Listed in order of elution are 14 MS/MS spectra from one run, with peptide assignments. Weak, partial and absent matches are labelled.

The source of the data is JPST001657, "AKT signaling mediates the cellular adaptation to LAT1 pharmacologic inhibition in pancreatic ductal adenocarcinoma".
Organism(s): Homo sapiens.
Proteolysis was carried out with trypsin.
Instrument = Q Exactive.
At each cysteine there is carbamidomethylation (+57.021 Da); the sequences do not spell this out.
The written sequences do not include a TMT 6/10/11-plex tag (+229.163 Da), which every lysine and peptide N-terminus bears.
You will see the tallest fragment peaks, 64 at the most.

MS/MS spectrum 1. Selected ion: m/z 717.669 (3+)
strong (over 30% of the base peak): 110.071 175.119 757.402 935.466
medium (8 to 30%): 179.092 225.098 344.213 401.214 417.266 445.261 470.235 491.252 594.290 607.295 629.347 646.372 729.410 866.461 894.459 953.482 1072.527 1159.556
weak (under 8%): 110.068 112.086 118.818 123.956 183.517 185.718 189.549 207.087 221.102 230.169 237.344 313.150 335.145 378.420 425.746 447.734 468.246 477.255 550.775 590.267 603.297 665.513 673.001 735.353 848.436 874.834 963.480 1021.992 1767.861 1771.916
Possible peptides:
1. NTPSQHSHSIQHS[Phospho]PER, probability 99%
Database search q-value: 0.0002
From protein: Bcl-2-associated transcription factor 1 (BCLAF1, Q9NYF8)
Order not fixed by the main ion series: P3-S4, H8-S9, I10-S13, P14-E15
Fragment matches: 175.119 -> y1, 401.214 -> y3, 344.213 -> b1, 445.261 -> b2, 629.347 -> b4, 757.402 -> b5, 894.459 -> b6, 447.734 -> b6^2+, 491.252 -> b7^2+, 603.297 -> b9^2+, 470.235 -> y4-H3PO4, 607.295 -> y5-H3PO4, 735.353 -> y6-H3PO4, 848.436 -> y7-H3PO4, 935.466 -> y8-H3PO4, 1072.527 -> y9-H3PO4, 1159.556 -> y10-H3PO4, 963.480 -> b7-H2O, 550.775 -> b8-H2O^2+, 594.290 -> b9-H2O^2+, 417.266 -> a2, 729.410 -> a5, 866.461 -> a6, 207.087 -> internal-HS-H2O, 225.098 -> internal-HS, 313.150 -> internal-PSQ, 110.071 -> Imm-H, 112.086 -> Imm-R-NH3, 230.169 -> whole tag

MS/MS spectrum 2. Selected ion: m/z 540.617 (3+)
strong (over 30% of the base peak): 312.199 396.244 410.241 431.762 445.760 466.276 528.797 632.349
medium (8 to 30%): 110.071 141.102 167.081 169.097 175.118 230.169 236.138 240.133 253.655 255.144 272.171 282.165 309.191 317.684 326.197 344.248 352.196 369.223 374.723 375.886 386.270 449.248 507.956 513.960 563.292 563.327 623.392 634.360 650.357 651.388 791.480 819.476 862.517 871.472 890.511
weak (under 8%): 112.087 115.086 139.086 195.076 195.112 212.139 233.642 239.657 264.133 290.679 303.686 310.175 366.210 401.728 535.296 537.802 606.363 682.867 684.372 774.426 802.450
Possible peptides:
1. RHGAPAAPS[Phospho]PPPR, probability 99%
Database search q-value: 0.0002
From protein: TBC1 domain family member 10B (TBC1D10B, Q4KMP7)
Order not fixed by the main ion series: H2-G3, P8-S9
Fragment matches: 175.118 -> y1, 272.171 -> y2, 369.223 -> y3, 466.276 -> y4, 233.642 -> y4^2+, 386.270 -> b1, 290.679 -> b3^2+, 651.388 -> b4, 326.197 -> b4^2+, 374.723 -> b5^2+, 819.476 -> b6, 410.241 -> b6^2+, 890.511 -> b7, 445.760 -> b7^2+, 255.144 -> y2-NH3, 352.196 -> y3-NH3, 449.248 -> y4-NH3, 535.296 -> y5-H3PO4, 632.349 -> y6-H3PO4, 774.426 -> y8-H3PO4, 871.472 -> y9-H3PO4, 253.655 -> b2-NH3^2+, 563.327 -> b3-NH3, 282.165 -> b3-NH3^2+, 634.360 -> b4-NH3, 317.684 -> b4-NH3^2+, 366.210 -> b5-NH3^2+, 802.450 -> b6-NH3, 401.728 -> b6-NH3^2+, 528.797 -> b9-H3PO4^2+, 623.392 -> a4, 791.480 -> a6, 862.517 -> a7, 507.956 -> precursor-H3PO4^3+, 141.102 -> internal-AP-CO, 169.097 -> internal-AP, 195.112 -> internal-PP, 240.133 -> internal-APA, 110.071 -> Imm-H, 112.087 -> Imm-R-NH3, 230.169 -> whole tag

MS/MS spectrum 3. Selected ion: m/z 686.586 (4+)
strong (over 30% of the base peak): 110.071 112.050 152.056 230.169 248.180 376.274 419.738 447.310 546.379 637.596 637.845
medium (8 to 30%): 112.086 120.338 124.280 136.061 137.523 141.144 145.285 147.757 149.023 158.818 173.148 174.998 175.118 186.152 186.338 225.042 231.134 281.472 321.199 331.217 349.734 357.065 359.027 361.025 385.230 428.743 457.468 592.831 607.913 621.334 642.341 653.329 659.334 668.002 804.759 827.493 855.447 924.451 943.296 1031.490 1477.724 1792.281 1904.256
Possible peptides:
1. TPGRQS[Phospho]PGPGHRS[Phospho]PDSGHVAK, probability 90%
From protein: Axin-1 (AXIN1, O15169)
Order not fixed by the main ion series: P2-R4, S6-D15, S16-H18
Fragment matches: 376.274 -> y1, 447.310 -> y2, 546.379 -> y3, 827.493 -> y6, 331.217 -> b1, 321.199 -> b4^2+, 385.230 -> b5^2+, 855.447 -> y15-H3PO4^2+, 419.738 -> b6-H3PO4^2+, 642.341 -> b11-H3PO4^2+, 110.071 -> Imm-H, 112.086 -> Imm-R-NH3, 230.169 -> whole tag

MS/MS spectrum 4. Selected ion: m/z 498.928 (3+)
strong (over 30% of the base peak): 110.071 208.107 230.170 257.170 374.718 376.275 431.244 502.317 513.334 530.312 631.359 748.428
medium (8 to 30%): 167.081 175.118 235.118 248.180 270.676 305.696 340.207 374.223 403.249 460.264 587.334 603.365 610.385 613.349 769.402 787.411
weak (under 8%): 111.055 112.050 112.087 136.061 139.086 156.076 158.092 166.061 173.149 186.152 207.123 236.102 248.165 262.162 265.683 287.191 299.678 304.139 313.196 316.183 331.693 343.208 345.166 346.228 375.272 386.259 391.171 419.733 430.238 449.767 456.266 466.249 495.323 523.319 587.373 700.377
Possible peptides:
1. GSGVTSS[Phospho]PHK, probability 95%
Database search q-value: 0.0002
From protein: Microtubule cross-linking factor 1 (MTCL1, Q9Y4B5)
Order not fixed by the main ion series: S6-S7
Fragment matches: 376.275 -> y1, 513.334 -> y2, 257.170 -> y2^2+, 610.385 -> y3, 305.696 -> y3^2+, 287.191 -> b1, 374.223 -> b2, 431.244 -> b3, 530.312 -> b4, 631.359 -> b5, 495.323 -> y2-H2O, 340.207 -> y4-H3PO4^2+, 613.349 -> b5-H2O, 700.377 -> b6-H2O, 787.411 -> b7-H3PO4, 346.228 -> a2, 403.249 -> a3, 502.317 -> a4, 603.365 -> a5, 207.123 -> internal-PH-CO, 235.118 -> internal-PH, 110.071 -> Imm-H, 230.170 -> whole tag

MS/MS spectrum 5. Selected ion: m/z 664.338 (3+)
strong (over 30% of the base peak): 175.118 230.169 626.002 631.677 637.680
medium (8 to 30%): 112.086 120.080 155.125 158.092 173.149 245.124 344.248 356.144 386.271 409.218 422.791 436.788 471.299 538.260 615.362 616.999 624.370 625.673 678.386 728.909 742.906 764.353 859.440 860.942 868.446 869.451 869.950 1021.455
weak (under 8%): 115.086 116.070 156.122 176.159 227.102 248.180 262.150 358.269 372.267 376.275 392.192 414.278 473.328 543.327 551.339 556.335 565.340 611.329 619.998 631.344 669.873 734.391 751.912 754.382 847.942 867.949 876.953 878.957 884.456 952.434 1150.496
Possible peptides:
1. RKES[Phospho]STPEEFSR, probability 98%
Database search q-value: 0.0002
From protein: Citron Rho-interacting kinase (CIT, O14578)
Order not fixed by the main ion series: S5-T6, P7-E8
Fragment matches: 175.118 -> y1, 262.150 -> y2, 409.218 -> y3, 538.260 -> y4, 764.353 -> y6, 952.434 -> y8, 386.271 -> b1, 372.267 -> b2^2+, 436.788 -> b3^2+, 158.092 -> y1-NH3, 245.124 -> y2-NH3, 392.192 -> y3-NH3, 1021.455 -> y9-H3PO4, 1150.496 -> y10-H3PO4, 754.382 -> y11-H3PO4^2+, 471.299 -> b4-H3PO4^2+, 565.340 -> b6-H3PO4^2+, 678.386 -> b8-H3PO4^2+, 742.906 -> b9-H3PO4^2+, 631.677 -> precursor-H3PO4^3+, 227.102 -> internal-PE, 356.144 -> internal-PEE, 112.086 -> Imm-R-NH3, 120.080 -> Imm-F, 230.169 -> whole tag

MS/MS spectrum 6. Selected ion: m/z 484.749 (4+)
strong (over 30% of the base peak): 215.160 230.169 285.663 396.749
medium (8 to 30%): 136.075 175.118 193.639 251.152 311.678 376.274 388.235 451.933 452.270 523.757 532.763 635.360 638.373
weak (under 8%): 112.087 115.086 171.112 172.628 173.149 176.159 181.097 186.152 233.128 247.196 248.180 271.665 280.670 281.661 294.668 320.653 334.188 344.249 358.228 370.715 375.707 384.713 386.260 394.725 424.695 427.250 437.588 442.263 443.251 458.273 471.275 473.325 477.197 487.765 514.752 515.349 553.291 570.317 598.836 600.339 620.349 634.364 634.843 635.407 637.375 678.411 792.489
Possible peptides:
1. RDS[Phospho]PTYDPYKR, probability 99%
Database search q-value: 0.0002
From protein: CLK4-associating serine/arginine rich protein (CLASRP, Q8N2M8)
Order not fixed by the main ion series: P4-D7, P8-K10
Fragment matches: 175.118 -> y1, 792.489 -> y4, 396.749 -> y4^2+, 634.843 -> y8^2+, 193.639 -> b1^2+, 251.152 -> b2^2+, 515.349 -> y2-NH3, 678.411 -> y3-NH3, 388.235 -> y4-NH3^2+, 570.317 -> b3-H3PO4, 285.663 -> b3-H3PO4^2+, 334.188 -> b4-H3PO4^2+, 384.713 -> b5-H3PO4^2+, 424.695 -> b5-H2O^2+, 523.757 -> b7-H3PO4^2+, 477.197 -> internal-PTYD, 112.087 -> Imm-R-NH3, 136.075 -> Imm-Y, 230.169 -> whole tag

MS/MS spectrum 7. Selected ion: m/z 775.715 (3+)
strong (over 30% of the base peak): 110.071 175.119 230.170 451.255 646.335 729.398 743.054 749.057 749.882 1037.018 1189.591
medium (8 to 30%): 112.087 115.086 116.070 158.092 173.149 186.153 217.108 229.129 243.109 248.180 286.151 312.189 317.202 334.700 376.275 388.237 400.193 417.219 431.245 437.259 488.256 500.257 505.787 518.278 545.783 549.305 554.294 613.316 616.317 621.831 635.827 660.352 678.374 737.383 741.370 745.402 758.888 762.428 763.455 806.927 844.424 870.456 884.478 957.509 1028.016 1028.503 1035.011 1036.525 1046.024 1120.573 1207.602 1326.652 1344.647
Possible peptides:
1. SNSQVRHS[Phospho]YIDLQAGGGAR, probability 99%
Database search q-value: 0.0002
From protein: Protein FAM171A2 (FAM171A2, A8MVW0)
Order not fixed by the main ion series: H7-S8, G15-A18
Fragment matches: 175.119 -> y1, 417.219 -> y5, 488.256 -> y6, 616.317 -> y7, 729.398 -> y8, 844.424 -> y9, 957.509 -> y10, 1120.573 -> y11, 317.202 -> b1, 431.245 -> b2, 518.278 -> b3, 646.335 -> b4, 745.402 -> b5, 451.255 -> b6^2+, 158.092 -> y1-NH3, 229.129 -> y2-NH3, 286.151 -> y3-NH3, 400.193 -> y5-NH3, 1189.591 -> y12-H3PO4, 1326.652 -> y13-H3PO4, 884.478 -> b6-NH3, 554.294 -> b8-H3PO4^2+, 635.827 -> b9-H3PO4^2+, 749.882 -> b11-H3PO4^2+, 870.456 -> b13-H3PO4^2+, 743.054 -> precursor-H3PO4^3+, 243.109 -> internal-AGGG, 110.071 -> Imm-H, 112.087 -> Imm-R-NH3, 230.170 -> whole tag

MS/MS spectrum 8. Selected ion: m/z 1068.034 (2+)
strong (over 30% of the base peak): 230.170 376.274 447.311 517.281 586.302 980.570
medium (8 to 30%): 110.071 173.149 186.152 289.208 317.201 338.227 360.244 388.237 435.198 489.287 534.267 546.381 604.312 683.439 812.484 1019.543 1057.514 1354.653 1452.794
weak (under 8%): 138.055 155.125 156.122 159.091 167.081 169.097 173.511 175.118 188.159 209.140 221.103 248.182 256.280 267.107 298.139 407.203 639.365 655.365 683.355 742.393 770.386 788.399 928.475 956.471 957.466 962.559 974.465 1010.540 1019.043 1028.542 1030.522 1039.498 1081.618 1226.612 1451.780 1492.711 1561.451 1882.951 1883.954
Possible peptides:
1. SAESPSWT[Phospho]PAEHVAK, probability 90%
2. SAESPS[Phospho]WTPAEHVAK, probability 5%
The peaks do not settle the modification site.
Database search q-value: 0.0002
From protein: Origin recognition complex subunit 1 (ORC1, Q13415)
Order not fixed by the main ion series: P5-S6, W7-T8, P9-A10
Fragment matches for the first candidate: 376.274 -> y1, 447.311 -> y2, 546.381 -> y3, 683.439 -> y4, 812.484 -> y5, 980.570 -> y7, 317.201 -> b1, 388.237 -> b2, 517.281 -> b3, 604.312 -> b4, 788.399 -> b6, 962.559 -> y7-H2O, 586.302 -> b4-H2O, 683.355 -> b5-H2O, 770.386 -> b6-H2O, 956.471 -> b7-H2O, 1057.514 -> b8-H3PO4, 1354.653 -> b11-H3PO4, 289.208 -> a1, 360.244 -> a2, 489.287 -> a3, 1019.043 -> precursor-H3PO4^2+, 169.097 -> internal-PA, 267.107 -> internal-EH, 298.139 -> internal-PAE, 435.198 -> internal-PAEH, 534.267 -> internal-PAEHV, 110.071 -> Imm-H, 159.091 -> Imm-W, 230.170 -> whole tag, 957.466 -> b7-H2O 13C

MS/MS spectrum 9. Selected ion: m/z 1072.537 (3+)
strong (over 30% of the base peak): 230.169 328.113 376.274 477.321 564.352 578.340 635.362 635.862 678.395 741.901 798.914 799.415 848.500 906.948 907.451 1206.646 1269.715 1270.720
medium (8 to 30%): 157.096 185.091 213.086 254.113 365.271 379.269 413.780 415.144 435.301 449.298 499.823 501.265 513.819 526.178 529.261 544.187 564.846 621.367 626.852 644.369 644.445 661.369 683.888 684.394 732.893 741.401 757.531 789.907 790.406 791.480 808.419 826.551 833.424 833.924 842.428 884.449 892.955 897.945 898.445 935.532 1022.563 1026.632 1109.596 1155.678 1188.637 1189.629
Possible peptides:
1. GKLS[Phospho]AEENPDDSEVPSSSGINSTK, probability 99%
From protein: General transcription factor 3C polypeptide 3 (GTF3C3, Q9Y5Q9)
Order not fixed by the main ion series: G1-K2, S4-V14
Fragment matches: 376.274 -> y1, 477.321 -> y2, 564.352 -> y3, 678.395 -> y4, 791.480 -> y5, 848.500 -> y6, 935.532 -> y7, 1022.563 -> y8, 1109.596 -> y9, 1206.646 -> y10, 644.445 -> b2, 757.531 -> b3, 379.269 -> b3^2+, 661.369 -> y4-NH3, 1188.637 -> y10-H2O, 1189.629 -> y10-NH3, 826.551 -> b4-H3PO4, 413.780 -> b4-H3PO4^2+, 449.298 -> b5-H3PO4^2+, 1026.632 -> b6-H3PO4, 513.819 -> b6-H3PO4^2+, 1155.678 -> b7-H3PO4, 578.340 -> b7-H3PO4^2+, 1269.715 -> b8-H3PO4, 635.362 -> b8-H3PO4^2+, 683.888 -> b9-H3PO4^2+, 741.401 -> b10-H3PO4^2+, 798.914 -> b11-H3PO4^2+, 842.428 -> b12-H3PO4^2+, 906.948 -> b13-H3PO4^2+, 157.096 -> internal-PS-CO, 185.091 -> internal-PS, 213.086 -> internal-PD, 328.113 -> internal-PDD, 415.144 -> internal-PDDS, 529.261 -> internal-PSSSGI, 544.187 -> internal-PDDSE, 230.169 -> whole tag, 635.862 -> b8-H3PO4^2+ 13C, 684.394 -> b9-H3PO4^2+ 13C, 741.901 -> b10-H3PO4^2+ 13C, 799.415 -> b11-H3PO4^2+ 13C, 907.451 -> b13-H3PO4^2+ 13C, 1270.720 -> b8-H3PO4 13C

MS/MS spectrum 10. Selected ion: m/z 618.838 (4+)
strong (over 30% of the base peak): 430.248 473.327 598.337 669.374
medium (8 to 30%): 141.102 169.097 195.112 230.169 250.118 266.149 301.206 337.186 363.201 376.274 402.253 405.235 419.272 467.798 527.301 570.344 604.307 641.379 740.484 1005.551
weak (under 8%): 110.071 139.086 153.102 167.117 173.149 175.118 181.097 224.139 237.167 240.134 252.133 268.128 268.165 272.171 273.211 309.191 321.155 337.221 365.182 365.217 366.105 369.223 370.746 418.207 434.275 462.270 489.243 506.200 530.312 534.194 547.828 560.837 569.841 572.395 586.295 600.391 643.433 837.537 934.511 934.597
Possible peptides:
1. AEPAAPPAAPST[Phospho]PAPPPAVPK, probability 75%
2. AEPAAPPAAPS[Phospho]TPAPPPAVPK, probability 25%
The peaks do not settle the modification site.
From protein: Protein PRRC2A (PRRC2A, P48634)
Fragment matches for the first candidate: 376.274 -> y1, 473.327 -> y2, 237.167 -> y2^2+, 572.395 -> y3, 643.433 -> y4, 740.484 -> y5, 370.746 -> y5^2+, 837.537 -> y6, 419.272 -> y6^2+, 934.597 -> y7, 467.798 -> y7^2+, 301.206 -> b1, 430.248 -> b2, 527.301 -> b3, 598.337 -> b4, 669.374 -> b5, 934.511 -> b8, 1005.551 -> b9, 273.211 -> a1, 402.253 -> a2, 570.344 -> a4, 641.379 -> a5, 141.102 -> internal-PA-CO, 167.117 -> internal-PP-CO, 169.097 -> internal-PA, 195.112 -> internal-PP, 240.134 -> internal-PAA, 266.149 -> internal-APP, 268.165 -> internal-PAV, 337.186 -> internal-PAAP, 363.201 -> internal-PAPP, 365.217 -> internal-PPAV, 366.105 -> internal-PST[Phospho], 462.270 -> internal-PPPAV, 534.194 -> internal-PST[Phospho]PA, 230.169 -> whole tag

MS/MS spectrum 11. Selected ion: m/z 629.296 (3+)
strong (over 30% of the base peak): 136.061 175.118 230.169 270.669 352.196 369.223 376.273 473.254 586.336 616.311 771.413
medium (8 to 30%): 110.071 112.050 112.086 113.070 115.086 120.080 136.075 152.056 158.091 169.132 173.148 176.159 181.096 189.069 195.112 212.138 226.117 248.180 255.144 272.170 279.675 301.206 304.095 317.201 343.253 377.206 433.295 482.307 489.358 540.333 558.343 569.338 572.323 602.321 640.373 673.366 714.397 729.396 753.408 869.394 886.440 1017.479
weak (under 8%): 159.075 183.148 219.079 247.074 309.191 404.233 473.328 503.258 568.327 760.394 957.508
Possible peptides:
1. SSS[Phospho]LQGMDMASLPPR, probability 95%
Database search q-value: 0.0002
From protein: pre-mRNA 3' end processing protein WDR33 (WDR33, Q9C0J8)
Order not fixed by the main ion series: S3-G6
Fragment matches: 175.118 -> y1, 272.170 -> y2, 369.223 -> y3, 482.307 -> y4, 569.338 -> y5, 640.373 -> y6, 771.413 -> y7, 886.440 -> y8, 1017.479 -> y9, 317.201 -> b1, 404.233 -> b2, 869.394 -> b6, 158.091 -> y1-NH3, 255.144 -> y2-NH3, 352.196 -> y3-NH3, 753.408 -> y7-H2O, 377.206 -> y7-H2O^2+, 473.254 -> b3-H3PO4, 586.336 -> b4-H3PO4, 714.397 -> b5-H3PO4, 304.095 -> internal-GMD, 112.086 -> Imm-R-NH3, 230.169 -> whole tag

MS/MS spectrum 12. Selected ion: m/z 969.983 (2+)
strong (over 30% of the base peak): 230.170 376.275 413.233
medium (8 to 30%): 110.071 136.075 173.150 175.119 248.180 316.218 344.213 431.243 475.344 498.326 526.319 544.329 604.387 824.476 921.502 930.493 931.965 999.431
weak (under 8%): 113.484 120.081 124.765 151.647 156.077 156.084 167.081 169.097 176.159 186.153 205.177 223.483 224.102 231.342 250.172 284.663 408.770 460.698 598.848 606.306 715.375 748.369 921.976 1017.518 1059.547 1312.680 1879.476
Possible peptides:
1. NSIQFT[Phospho]DGYEVK, probability 90%
2. NS[Phospho]IQFTDGYEVK, probability 5%
The peaks do not settle the modification site.
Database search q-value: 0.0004
From protein: Ribosomal protein S6 kinase alpha-3 (RPS6KA3, P51812)
Order not fixed by the main ion series: Q4-D7, G8-Y9
Fragment matches for the first candidate: 376.275 -> y1, 475.344 -> y2, 604.387 -> y3, 824.476 -> y5, 344.213 -> b1, 431.243 -> b2, 544.329 -> b3, 413.233 -> b2-H2O, 526.319 -> b3-H2O, 1017.518 -> b7-H3PO4, 316.218 -> a1, 120.081 -> Imm-F, 136.075 -> Imm-Y, 230.170 -> whole tag

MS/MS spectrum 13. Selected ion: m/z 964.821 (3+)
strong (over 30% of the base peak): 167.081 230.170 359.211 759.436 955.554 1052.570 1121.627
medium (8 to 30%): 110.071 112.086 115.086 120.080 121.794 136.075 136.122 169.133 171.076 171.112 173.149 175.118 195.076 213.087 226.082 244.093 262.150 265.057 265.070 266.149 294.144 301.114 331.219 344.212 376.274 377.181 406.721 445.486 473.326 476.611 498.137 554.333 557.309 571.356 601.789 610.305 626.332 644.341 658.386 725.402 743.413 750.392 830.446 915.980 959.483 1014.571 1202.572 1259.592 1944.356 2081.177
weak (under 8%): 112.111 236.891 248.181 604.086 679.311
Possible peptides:
1. EPTSVSENEGISTIPS[Phospho]PVTSPVLSR, probability 99%
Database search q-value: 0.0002
From protein: Phospholipase DDHD1 (DDHD1, Q8NEL9)
Order not fixed by the main ion series: P2-T3, N8-E9, I11-I14, P15-S16, P17-V18, P21-L23
Fragment matches: 175.118 -> y1, 262.150 -> y2, 571.356 -> y5, 658.386 -> y6, 759.436 -> y7, 955.554 -> y9, 610.305 -> y11^2+, 359.211 -> b1, 557.309 -> b3, 644.341 -> b4, 743.413 -> b5, 830.446 -> b6, 959.483 -> b7, 1202.572 -> b9, 1259.592 -> b10, 554.333 -> y5-NH3, 1121.627 -> y11-H3PO4, 601.789 -> y11-NH3^2+, 626.332 -> b4-H2O, 725.402 -> b5-H2O, 331.219 -> a1, 171.112 -> internal-GI, 226.082 -> internal-EN-H2O, 244.093 -> internal-EN, 265.057 -> internal-PS[Phospho], 301.114 -> internal-NEG, 112.086 -> Imm-R-NH3, 230.170 -> whole tag

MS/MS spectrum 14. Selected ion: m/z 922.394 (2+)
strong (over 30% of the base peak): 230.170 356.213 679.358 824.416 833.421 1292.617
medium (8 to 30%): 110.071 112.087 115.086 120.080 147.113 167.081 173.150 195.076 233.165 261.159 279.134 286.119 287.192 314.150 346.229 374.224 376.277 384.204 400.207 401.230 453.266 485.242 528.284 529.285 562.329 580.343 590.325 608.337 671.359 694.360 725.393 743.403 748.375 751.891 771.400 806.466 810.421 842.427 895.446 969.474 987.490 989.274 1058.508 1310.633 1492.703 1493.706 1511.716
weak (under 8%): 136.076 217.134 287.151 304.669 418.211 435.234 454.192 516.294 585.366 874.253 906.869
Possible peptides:
1. GS[Phospho]PHYFS[Phospho]PFRPY, probability 99%
From protein: Serine/arginine-rich splicing factor 9 (SRSF9, Q13242)
Order not fixed by the main ion series: P3-S7, P8-F9, P11-Y12
Fragment matches: 279.134 -> y2, 435.234 -> y3, 679.358 -> y5, 287.192 -> b1, 454.192 -> b2, 418.211 -> y3-NH3, 748.375 -> y6-H3PO4, 895.446 -> y7-H3PO4, 1058.508 -> y8-H3PO4, 1292.617 -> y10-H3PO4, 356.213 -> b2-H3PO4, 453.266 -> b3-H3PO4, 590.325 -> b4-H3PO4, 401.230 -> internal-PFR, 110.071 -> Imm-H, 112.087 -> Imm-R-NH3, 120.080 -> Imm-F, 136.076 -> Imm-Y, 230.170 -> whole tag